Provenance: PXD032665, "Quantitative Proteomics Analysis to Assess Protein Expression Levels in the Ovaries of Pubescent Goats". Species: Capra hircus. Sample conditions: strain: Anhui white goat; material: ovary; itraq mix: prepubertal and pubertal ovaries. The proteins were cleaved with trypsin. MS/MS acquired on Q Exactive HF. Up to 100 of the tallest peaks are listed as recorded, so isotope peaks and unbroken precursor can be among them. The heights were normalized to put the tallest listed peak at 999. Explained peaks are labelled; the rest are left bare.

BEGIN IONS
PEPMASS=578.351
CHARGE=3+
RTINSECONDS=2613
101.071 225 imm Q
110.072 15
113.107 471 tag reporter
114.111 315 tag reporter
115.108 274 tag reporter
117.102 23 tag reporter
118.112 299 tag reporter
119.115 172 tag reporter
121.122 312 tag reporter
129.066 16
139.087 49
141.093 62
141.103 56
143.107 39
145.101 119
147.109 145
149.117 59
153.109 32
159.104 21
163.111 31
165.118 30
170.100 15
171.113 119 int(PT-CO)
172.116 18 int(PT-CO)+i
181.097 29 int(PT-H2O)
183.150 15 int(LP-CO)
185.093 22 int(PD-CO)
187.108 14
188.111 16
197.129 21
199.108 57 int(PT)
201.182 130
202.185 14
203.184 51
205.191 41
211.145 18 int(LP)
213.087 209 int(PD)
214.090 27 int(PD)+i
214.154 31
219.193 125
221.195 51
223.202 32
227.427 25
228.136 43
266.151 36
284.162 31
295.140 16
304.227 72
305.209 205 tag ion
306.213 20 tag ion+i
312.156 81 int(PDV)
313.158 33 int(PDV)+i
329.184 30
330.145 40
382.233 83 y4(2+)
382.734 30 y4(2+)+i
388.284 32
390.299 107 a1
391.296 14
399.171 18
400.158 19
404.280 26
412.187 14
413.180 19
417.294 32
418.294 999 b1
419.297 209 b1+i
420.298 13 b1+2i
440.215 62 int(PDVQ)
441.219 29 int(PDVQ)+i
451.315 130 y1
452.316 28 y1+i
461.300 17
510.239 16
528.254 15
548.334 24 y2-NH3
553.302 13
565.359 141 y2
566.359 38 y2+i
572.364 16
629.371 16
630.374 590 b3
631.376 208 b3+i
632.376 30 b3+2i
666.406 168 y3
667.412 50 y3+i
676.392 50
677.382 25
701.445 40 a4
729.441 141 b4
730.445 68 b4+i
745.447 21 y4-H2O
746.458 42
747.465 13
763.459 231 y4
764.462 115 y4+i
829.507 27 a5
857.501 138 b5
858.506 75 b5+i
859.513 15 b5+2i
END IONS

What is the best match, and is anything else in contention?
[+304.2054]-LPDVQLPTNK[+304.2054] (firm, 99%)

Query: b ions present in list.
b1, b3, b4 and b5.

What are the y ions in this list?
y1, y2, y3 and y4.

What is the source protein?
Vitamin D-binding protein (GC, A0A8C2RP84), residues 345 to 354.